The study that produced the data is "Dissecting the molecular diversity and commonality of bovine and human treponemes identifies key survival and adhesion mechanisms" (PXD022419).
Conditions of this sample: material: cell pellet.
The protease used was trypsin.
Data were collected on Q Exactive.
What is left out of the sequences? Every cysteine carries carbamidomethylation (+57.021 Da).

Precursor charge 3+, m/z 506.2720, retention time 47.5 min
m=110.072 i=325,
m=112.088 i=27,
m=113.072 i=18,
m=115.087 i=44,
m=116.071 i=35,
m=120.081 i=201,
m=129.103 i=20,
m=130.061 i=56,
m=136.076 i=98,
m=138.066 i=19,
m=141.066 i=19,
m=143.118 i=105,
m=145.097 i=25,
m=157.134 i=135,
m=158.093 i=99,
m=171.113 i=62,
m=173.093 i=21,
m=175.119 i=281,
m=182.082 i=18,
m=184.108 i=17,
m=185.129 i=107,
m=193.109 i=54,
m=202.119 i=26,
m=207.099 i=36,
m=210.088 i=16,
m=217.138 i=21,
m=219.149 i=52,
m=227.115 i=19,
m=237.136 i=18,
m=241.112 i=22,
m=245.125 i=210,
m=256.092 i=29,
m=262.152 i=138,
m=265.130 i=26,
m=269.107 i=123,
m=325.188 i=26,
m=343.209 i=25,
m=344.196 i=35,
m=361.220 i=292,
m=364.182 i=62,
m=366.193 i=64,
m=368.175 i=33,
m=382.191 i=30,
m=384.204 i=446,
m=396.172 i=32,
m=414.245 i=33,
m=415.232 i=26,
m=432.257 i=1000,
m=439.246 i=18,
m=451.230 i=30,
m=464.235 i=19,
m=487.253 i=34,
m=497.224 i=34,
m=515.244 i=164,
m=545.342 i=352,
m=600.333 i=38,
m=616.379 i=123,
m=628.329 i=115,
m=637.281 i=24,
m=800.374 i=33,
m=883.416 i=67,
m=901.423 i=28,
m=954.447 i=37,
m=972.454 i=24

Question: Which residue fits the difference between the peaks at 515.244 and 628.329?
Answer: For a gap of 113.085, the match is leucine or isoleucine (L/I), with residue mass 113.084.

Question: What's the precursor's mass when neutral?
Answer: Result 1515.794 Da; calc: (m/z − 1.00728) × 3.

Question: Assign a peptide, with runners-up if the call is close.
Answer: FVHMLN(deam)GTAIAVSR
Probability correct: 95%

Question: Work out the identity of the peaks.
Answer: 110.07 immonium H, 112.09 immonium R-NH3, 120.08 immonium F, 143.12 int AV-CO, 145.10 int TA-CO, 157.13 int AI-CO, 158.09 y1-NH3, 171.11 int AV, 173.09 int TA, 175.12 y1, 185.13 int AI, 219.15 a2, 237.14 int VH, 241.11 int HM-CO, 245.13 y2-NH3, 262.15 y2, 269.11 int HM, 343.21 y3-H2O, 344.20 y3-NH3, 361.22 y3, 366.19 b3-H2O, 368.18 int VHM, 382.19 int HML, 384.20 b3, 414.25 y4-H2O, 415.23 y4-NH3, 432.26 y4, 487.25 a4, 515.24 b4, 545.34 y5, 600.33 a5, 616.38 y6, 628.33 b5, 800.37 b7, 883.42 b8-H2O, 901.42 b8, 954.45 b9-H2O, 972.45 b9

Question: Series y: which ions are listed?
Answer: y1, y2, y3, y4, y5 and y6.

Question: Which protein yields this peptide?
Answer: Serine--tRNA ligase (serS, A0A0B7GRK3, Treponema phagedenis), residues 381 to 394.

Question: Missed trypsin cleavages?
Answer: None were missed.